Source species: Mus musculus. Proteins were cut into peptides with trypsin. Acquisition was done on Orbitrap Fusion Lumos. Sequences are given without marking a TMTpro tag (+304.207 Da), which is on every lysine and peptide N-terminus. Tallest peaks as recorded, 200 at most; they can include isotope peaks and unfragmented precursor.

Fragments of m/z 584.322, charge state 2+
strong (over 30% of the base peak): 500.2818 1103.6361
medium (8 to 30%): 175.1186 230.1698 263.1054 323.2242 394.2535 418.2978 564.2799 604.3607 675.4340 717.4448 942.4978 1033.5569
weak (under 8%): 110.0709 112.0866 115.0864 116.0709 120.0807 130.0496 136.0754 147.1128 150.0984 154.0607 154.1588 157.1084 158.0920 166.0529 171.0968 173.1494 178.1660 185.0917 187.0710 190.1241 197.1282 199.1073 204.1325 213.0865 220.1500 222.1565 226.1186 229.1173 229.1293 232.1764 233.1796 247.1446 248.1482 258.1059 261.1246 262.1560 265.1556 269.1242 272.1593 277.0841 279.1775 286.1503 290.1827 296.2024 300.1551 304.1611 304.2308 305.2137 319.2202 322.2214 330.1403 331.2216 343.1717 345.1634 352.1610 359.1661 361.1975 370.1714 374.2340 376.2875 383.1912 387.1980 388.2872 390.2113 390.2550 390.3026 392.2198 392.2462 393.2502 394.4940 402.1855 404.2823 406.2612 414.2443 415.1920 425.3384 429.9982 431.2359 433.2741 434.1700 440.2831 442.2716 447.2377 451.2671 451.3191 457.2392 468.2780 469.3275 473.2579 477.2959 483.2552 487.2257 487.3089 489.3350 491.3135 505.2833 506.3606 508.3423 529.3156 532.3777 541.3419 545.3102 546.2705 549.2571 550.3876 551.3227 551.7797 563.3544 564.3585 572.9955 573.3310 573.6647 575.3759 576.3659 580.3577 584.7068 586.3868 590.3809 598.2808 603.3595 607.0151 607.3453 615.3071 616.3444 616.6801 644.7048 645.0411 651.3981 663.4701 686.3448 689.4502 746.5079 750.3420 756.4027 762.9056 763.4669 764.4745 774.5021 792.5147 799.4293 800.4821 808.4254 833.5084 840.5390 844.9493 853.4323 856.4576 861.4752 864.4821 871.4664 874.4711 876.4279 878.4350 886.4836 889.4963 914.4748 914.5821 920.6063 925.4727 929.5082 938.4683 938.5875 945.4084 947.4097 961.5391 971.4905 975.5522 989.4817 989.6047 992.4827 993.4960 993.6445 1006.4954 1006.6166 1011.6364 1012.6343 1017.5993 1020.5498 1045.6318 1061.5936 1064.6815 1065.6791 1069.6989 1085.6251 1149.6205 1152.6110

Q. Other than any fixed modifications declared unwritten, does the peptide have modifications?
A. The answer is yes: oxidation on M5.

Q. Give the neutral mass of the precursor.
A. Multiplying (m/z − 1.00728) by 2 gives a neutral mass of 1166.629 Da.

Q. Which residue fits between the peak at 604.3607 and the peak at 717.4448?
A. It works out to 113.0841, which fits leucine or isoleucine (L/I) (residue mass 113.0841).

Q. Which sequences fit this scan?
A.
#1 LADLM(ox)ER 0.99

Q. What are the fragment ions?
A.
m/z 175.1186: y1
m/z 304.1611: y2
m/z 564.2799: y4
m/z 750.3420: y6
m/z 418.2978: b1
m/z 489.3350: b2
m/z 604.3607: b3
m/z 717.4448: b4
m/z 864.4821: b5
m/z 157.1084: y1-H2O
m/z 158.0920: y1-NH3
m/z 286.1503: y2-H2O
m/z 387.1980: y3-CH4SO
m/z 434.1700: y3-NH3
m/z 500.2818: y4-CH4SO
m/z 546.2705: y4-H2O
m/z 615.3071: y5-CH4SO
m/z 686.3448: y6-CH4SO
m/z 800.4821: b5-CH4SO
m/z 390.3026: a1
m/z 576.3659: a3
m/z 689.4502: a4
m/z 112.0866: immonium R-NH3
m/z 305.2137: tag ion